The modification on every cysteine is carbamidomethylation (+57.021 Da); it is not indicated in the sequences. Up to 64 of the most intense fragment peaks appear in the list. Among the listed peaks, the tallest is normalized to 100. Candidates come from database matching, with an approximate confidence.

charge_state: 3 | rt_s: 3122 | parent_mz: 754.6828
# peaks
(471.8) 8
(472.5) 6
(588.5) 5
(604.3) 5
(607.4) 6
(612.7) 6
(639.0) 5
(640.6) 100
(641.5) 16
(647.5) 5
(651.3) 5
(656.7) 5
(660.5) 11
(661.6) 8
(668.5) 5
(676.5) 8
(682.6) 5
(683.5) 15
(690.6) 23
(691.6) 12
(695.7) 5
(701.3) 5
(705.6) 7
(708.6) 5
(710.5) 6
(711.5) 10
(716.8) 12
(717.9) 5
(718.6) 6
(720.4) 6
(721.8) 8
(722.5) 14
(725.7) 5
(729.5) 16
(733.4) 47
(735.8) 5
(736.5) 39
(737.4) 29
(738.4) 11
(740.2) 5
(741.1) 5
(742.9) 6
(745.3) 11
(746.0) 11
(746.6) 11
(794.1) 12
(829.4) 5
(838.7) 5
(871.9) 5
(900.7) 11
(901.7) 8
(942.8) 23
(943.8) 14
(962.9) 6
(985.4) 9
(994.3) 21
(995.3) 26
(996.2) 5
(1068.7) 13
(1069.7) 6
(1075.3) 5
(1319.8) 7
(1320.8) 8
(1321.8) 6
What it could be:
#1 LCM[Oxidation]VRPCEQ[Deamidated]EPEQPTDKK (prob. 45%)
#2 LCM[Oxidation]VRPCEQEPEQPTDKK isolated at M+1 (prob. 25%)
#3 LCM[Oxidation]VRPCEQEPEQ[Deamidated]PTDKK (prob. 25%)
Organism: Homo sapiens
Annotation for the leading candidate: 588.5 = y5, 471.8 = y8++ +PEQ, 794.1 = y13++, 871.9 = y14++ +R, 995.3 = y16++ +M[Oxidation]V, 676.5 = b5, 994.3 = b16++, 736.5 = y12-H2O++, 985.4 = b16-H2O++, 745.3 = y12++ or a6

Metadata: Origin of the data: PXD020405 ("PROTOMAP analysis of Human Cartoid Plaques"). The sample was obtained from Homo sapiens. Sample conditions: material: carotid atherosclerotic plaque tissue; clinical group: carotid atherosclerosis; method: SDS-PAGE in-gel tryptic digest, label-free LC-MS/MS; fraction: gel band 11. Enzymatic digestion was performed using trypsin. Fragmentation method: CID. The fragment scans are low resolution (about ±0.5 m/z).